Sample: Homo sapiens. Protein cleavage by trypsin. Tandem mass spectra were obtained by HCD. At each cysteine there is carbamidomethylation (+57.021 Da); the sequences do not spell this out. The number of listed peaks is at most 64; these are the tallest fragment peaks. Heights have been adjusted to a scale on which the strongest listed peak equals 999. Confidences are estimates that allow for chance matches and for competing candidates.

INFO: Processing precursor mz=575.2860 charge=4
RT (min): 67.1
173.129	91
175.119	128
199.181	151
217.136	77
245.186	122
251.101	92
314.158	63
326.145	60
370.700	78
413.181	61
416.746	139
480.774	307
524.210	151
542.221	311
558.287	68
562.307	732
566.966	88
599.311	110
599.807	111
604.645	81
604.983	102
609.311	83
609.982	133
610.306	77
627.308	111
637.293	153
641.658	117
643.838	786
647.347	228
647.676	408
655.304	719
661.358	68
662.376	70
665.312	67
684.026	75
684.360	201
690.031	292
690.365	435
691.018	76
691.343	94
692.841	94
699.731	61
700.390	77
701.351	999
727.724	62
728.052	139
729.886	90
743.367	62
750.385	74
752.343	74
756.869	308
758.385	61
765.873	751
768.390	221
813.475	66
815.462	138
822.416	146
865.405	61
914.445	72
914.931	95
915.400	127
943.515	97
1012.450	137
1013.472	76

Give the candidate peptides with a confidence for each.
STHSELLEDYYQSGRMLLR, probability 99%

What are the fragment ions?
175.119 is y1 | 416.746 is y7^2 | 480.774 is y8^2 | 562.307 is y9^2 | 643.838 is y10^2 | 701.351 is y11^2 | 765.873 is y12^2 | 822.416 is y13^2 | 326.145 is b3 | 413.181 is b4 | 542.221 is b5 | 655.304 is b6 | 768.390 is b7 | 1012.450 is b9 | 815.462 is y7-NH3 | 943.515 is y8-NH3 | 692.841 is y11-NH3^2 | 756.869 is y12-H2O^2 | 524.210 is b5-H2O | 637.293 is b6-H2O | 750.385 is b7-H2O | 627.308 is a6

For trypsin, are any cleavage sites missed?
1 missed: after R15.